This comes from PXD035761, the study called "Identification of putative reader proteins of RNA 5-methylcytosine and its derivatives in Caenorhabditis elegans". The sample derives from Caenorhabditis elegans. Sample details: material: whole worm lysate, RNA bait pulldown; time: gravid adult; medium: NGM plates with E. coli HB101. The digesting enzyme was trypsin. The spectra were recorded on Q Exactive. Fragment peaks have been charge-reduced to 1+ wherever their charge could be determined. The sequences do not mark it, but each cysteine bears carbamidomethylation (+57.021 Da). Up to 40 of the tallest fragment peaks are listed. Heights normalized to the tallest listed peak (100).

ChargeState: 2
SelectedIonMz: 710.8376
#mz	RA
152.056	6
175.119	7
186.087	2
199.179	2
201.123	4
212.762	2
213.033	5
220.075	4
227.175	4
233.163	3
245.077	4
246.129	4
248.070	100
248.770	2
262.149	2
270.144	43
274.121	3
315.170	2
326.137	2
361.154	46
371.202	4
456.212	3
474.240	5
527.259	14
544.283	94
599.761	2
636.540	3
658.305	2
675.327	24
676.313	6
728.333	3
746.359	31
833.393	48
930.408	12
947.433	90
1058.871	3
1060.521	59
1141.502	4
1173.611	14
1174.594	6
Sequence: SCILNSAMPANSR, 99%
Mods: only the fixed ones | Formula: C56H97N19O20S2 | Measured neutral mass: 1419.661 Da
Peak annotations: {"y1": 175.12, "internal-AN": 186.09, "internal-IL-28": 199.18, "a2": 220.08, "internal-IL": 227.18, "internal-CI-28": 246.13, "b2": 248.07, "y2": 262.15, "internal-CI": 274.12, "b3": 361.15, "b4": 474.24, "y5-17": 527.26, "y5": 544.28, "y6-17": 658.31, "y6": 675.33, "b7-18": 728.33, "b7": 746.36, "y8": 833.39, "y9-17": 930.41, "y9": 947.43, "y10": 1060.52, "b11-18": 1141.50, "y11": 1173.61}